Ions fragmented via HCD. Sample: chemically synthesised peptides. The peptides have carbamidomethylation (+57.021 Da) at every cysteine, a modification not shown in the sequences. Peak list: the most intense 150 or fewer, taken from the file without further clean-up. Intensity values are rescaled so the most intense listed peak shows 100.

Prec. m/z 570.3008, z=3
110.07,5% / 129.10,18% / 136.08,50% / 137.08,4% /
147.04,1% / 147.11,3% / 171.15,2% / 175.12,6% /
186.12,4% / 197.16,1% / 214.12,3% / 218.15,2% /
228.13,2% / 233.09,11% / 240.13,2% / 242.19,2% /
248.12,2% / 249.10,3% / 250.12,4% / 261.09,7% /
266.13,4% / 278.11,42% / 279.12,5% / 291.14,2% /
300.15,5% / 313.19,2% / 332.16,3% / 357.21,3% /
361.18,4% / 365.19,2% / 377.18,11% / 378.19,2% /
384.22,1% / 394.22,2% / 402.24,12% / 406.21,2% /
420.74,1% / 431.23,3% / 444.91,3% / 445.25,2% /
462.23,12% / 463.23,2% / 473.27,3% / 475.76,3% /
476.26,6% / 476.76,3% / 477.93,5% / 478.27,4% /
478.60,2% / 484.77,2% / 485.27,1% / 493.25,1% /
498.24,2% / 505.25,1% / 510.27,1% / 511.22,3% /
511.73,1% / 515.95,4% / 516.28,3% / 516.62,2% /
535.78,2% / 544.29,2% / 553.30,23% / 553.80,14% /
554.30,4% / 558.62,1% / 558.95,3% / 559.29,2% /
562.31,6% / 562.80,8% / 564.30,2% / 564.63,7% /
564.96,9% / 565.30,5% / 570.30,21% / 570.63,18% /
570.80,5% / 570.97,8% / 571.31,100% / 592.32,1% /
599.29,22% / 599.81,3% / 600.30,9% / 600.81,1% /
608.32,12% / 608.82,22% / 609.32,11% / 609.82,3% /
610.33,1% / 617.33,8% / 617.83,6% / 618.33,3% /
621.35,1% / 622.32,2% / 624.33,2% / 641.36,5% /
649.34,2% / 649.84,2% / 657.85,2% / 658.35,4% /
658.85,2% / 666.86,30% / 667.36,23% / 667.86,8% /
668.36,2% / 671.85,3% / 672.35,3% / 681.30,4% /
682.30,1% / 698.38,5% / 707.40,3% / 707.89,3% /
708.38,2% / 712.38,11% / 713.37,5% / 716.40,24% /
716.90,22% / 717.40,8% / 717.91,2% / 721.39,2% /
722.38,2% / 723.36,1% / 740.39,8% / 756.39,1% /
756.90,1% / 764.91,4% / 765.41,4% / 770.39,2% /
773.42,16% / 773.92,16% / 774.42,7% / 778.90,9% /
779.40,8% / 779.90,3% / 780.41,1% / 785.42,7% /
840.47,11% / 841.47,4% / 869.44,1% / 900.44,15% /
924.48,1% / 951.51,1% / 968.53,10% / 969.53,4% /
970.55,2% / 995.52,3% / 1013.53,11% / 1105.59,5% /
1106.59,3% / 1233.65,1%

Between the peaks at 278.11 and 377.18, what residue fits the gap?
Gap of 99.07 observed, consistent with residue mass 99.07 for valine (V).

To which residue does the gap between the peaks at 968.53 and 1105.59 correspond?
It works out to 137.06, which fits histidine (H) (residue mass 137.06).

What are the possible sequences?
YNVVQHQKIHTGER
Conf.: secure

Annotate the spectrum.
110.07 -> imm(H), 136.08 -> imm(Y), 137.08 -> imm(Y) M+1, 175.12 -> y1, 186.12 -> int NV-CO, 214.12 -> int NV, 228.13 -> int VQ, 242.19 -> int KI, 250.12 -> a2, 261.09 -> b2-NH3, 266.13 -> int QH, 278.11 -> b2, 279.12 -> b2 M+1, 291.14 -> y5-H2O(2+), 300.15 -> y5(2+), 313.19 -> int NVV, 361.18 -> y3, 365.19 -> int VQH, 377.18 -> b3, 378.19 -> b3 M+1, 394.22 -> int HQK, 420.74 -> y7(2+), 444.91 -> y11(3+), 445.25 -> y11(3+) M+1, 462.23 -> y4, 463.23 -> y4 M+1, 475.76 -> y8-H2O(2+), 476.26 -> b4, 477.93 -> y12(3+), 478.27 -> y12(3+) M+1, 478.60 -> y12(3+) M+2, 484.77 -> y8(2+), 485.27 -> y8(2+) M+1, 493.25 -> int VQHQ, 515.95 -> y13(3+), 516.28 -> y13(3+) M+1, 516.62 -> y13(3+) M+2, 544.29 -> y9-H2O(2+), 553.30 -> y9(2+), 553.80 -> y9(2+) M+1, 554.30 -> y9(2+) M+2, 564.30 -> p-H2O(3+), 564.63 -> p-NH3(3+), 564.96 -> p-NH3(3+) M+1, 565.30 -> p-NH3(3+) M+2, 570.30 -> p(3+), 570.63 -> p(3+) M+1, 570.97 -> p(3+) M+2, 599.29 -> y5, 600.30 -> y5 M+1, 608.32 -> y10-H2O(2+), 608.82 -> y10-NH3(2+), 609.32 -> y10-NH3(2+) M+1, 609.82 -> y10-NH3(2+) M+2, 617.33 -> y10(2+), 617.83 -> y10(2+) M+1, 618.33 -> y10(2+) M+2, 624.33 -> b10(2+), 657.85 -> y11-H2O(2+), 658.35 -> y11-NH3(2+), 666.86 -> y11(2+), 667.36 -> y11(2+) M+1, 667.86 -> y11(2+) M+2, 668.36 -> y11(2+) M+3, 707.40 -> y12-H2O(2+), 707.89 -> y12-NH3(2+), 712.38 -> y6, 716.40 -> y12(2+), 716.90 -> y12(2+) M+1, 717.40 -> y12(2+) M+2, 717.91 -> y12(2+) M+3, 723.36 -> b6-H2O, 764.91 -> y13-NH3(2+), 765.41 -> y13-NH3(2+) M+1, 773.42 -> y13(2+), 773.92 -> y13(2+) M+1, 774.42 -> y13(2+) M+2, 840.47 -> y7, 841.47 -> y7 M+1, 869.44 -> b7, 968.53 -> y8, 969.53 -> y8 M+1, 1105.59 -> y9, 1106.59 -> y9 M+1, 1233.65 -> y10